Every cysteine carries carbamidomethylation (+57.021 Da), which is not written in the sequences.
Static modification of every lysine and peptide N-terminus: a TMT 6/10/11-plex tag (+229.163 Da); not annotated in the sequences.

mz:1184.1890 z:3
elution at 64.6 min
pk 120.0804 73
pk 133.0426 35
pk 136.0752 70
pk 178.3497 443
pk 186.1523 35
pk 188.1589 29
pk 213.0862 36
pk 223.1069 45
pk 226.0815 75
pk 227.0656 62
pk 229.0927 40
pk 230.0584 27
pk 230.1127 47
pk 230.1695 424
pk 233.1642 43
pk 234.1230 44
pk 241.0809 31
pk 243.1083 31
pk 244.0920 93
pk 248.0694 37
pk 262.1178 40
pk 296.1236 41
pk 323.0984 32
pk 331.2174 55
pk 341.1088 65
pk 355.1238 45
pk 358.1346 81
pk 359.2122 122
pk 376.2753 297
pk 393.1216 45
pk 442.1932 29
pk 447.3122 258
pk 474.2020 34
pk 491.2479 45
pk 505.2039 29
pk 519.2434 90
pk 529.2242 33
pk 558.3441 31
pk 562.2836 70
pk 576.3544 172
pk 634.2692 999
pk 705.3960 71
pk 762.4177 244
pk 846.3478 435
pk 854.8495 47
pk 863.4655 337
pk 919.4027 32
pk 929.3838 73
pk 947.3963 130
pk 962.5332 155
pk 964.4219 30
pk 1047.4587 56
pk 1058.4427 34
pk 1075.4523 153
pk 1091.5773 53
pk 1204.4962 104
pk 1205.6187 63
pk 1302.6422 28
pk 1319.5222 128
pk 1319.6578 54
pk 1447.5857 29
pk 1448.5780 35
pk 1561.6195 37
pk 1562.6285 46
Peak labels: immonium F (120.0804), immonium C(cam) (133.0426), immonium Y (136.0752), DP internal (213.0862), NN internal (229.0927), CS-H2O internal (230.0584), TQ internal (230.1127), tag ion (230.1695), NF-CO internal (234.1230), QN internal (243.1083), DQ internal (244.0920), CS internal (248.0694), NF internal (262.1178), a1 (331.2174), DQN internal (358.1346), b1 (359.2122), y1 (376.2753), PDTQ internal (442.1932), y2 (447.3122), a2 (491.2479), DQNF internal (505.2039), b2 (519.2434), y3-H2O (558.3441), y3 (576.3544), b3 (634.2692), y4 (705.3960), y5 (762.4177), b5 (846.3478), y6 (863.4655), a6 (919.4027), b6-H2O (929.3838), b6 (947.3963), y7 (962.5332), a7 (1047.4587), b7 (1075.4523), y8 (1091.5773), b8 (1204.4962), y9 (1205.6187), y10-NH3 (1302.6422), b9 (1319.5222), y10 (1319.6578), b10 (1447.5857), b10 iso1 (1448.5780), b11 (1561.6195), b11 iso1 (1562.6285)
Possible peptides: {"ECDPDTQEDQNFICSYNNEVTGEEAK": "confident, 99%"}
Modified residues: only the fixed ones
Calculated mass: 3549.5554 Da
Mass error: -2.9 ppm
Bond coverage: 20 of 25
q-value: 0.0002
Protein's organism: Homo sapiens
Observed mass: 3549.545 Da
Residues the ladder does not order: P4-D5, F12-Y16

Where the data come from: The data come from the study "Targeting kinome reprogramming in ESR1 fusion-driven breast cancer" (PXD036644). The study's record names Homo sapiens and Mus musculus. Experimental condition: material: patient-derived xenograft tumor; clinical group: ER-positive breast cancer; fraction: 04. Protein digestion was performed with trypsin. Precursors were fragmented using HCD; instrument: LTQ Orbitrap.